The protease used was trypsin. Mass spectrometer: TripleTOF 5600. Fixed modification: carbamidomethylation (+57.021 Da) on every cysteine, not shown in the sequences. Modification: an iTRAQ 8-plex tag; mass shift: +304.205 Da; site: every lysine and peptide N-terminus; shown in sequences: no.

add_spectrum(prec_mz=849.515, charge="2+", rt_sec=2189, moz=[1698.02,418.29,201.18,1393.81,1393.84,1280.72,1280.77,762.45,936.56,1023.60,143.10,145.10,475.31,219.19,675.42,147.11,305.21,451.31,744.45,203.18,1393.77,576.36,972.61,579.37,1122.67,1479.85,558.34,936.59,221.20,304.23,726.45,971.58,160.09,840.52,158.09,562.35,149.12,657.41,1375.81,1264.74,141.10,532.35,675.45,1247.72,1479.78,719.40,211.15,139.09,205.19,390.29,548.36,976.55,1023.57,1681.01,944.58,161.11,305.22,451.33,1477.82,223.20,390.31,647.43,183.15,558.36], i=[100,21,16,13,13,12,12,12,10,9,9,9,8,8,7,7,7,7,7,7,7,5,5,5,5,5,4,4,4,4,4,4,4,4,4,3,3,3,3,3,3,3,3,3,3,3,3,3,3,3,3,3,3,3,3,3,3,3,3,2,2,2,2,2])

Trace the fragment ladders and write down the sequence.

Given a precursor m/z of 849.515 and a charge of 2+, the neutral mass equals 1697.015 Da.

Here is the y series, read from the C-terminus and starting from water plus a proton (19.018):
y1 451.31: +432.29 = K(+304.21)
y2 579.37: +128.06 = Q
y3 726.45: +147.08 = F
y5 936.59: +210.14 = perhaps L/I + P (order unknown)
y? 1122.67: +186.08 = perhaps W, or A + D, or E + G (order unknown)
Final y -> MH+: 575.35 = perhaps D + R, after taking off the terminal +304.21 (order unknown)

b series, reading in from the N-terminus, initial value a proton (1.007):
b1 418.29: +417.28 = L/I with the terminal +304.21
b2 475.31: +57.02 = G
b3 576.36: +101.05 = T
b4 675.42: +99.06 = V
b5 762.45: +87.03 = S
b? 1247.72: +485.27 = unidentified residues
Last b ion to whole peptide (MH+, less water): 432.29 = K(+304.21)

These singly charged ions give only part of the sequence: LGTVS[gap 210.14]FQK. I and L are not distinguished.

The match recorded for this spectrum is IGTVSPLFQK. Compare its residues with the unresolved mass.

210.14: PL, 210.137 by calculation
The peptide's calculated mass is 1697.034 Da.

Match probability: 0.99
Fragment annotation: 451.31 = y1 | 579.37 = y2 | 726.45 = y3 | 936.59 = y5 | 1023.60 = y6 | 1122.67 = y7 | 1280.77 = y9 | 418.29 = b1 | 475.31 = b2 | 576.36 = b3 | 675.42 = b4 | 762.45 = b5 | 972.61 = b7 | 1247.72 = b9 | 562.35 = y2-NH3 | 558.36 = b3-H2O | 657.41 = b4-H2O | 744.45 = b5-H2O | 390.31 = a1 | 548.36 = a3 | 840.52 = precursor-H2O²⁺ | 1698.02 = precursor | 305.21 = whole tag